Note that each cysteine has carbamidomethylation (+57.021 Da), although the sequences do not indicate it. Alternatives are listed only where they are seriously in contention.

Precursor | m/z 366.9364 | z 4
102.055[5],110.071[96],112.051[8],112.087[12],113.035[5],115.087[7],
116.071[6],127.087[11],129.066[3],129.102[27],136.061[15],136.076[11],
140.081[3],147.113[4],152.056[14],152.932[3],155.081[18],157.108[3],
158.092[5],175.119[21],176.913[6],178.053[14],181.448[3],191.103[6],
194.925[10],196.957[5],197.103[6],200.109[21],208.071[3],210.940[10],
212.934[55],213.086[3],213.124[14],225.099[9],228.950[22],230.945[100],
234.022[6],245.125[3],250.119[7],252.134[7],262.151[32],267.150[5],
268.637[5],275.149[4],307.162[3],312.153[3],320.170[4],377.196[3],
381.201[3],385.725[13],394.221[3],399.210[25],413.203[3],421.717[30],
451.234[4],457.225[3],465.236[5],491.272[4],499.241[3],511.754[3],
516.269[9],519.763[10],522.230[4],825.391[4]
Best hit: KNHEHSPVHHSR
Match confidence: 0.90
Theoretical neutral mass: 1463.7130 Da
Precursor mass error: +2.4 ppm
Share of listed intensity explained: 31%
Bond coverage: 4 of 11
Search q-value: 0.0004
Protein: USP6 N-terminal-like protein (Usp6nl, Q80XC3)
Location: 408-419
Measured neutral mass: 1463.716 Da
Peaks accounted for: y1 = 175.119; y2 = 262.151; y3 = 399.210; y3^2 = 200.109; y4^2 = 268.637; b8^2 = 465.236; y1-18 = 157.108; y1-17 = 158.092; y2-17 = 245.125; y3-18 = 381.201; y3-18^2 = 191.103; imm E = 102.055; imm H = 110.071; imm R-17 = 112.087

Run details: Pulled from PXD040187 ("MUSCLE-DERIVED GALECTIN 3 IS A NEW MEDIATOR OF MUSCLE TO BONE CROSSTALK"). The origin of the sample is Mus musculus. The sample was digested using trypsin. The instrument was Q Exactive.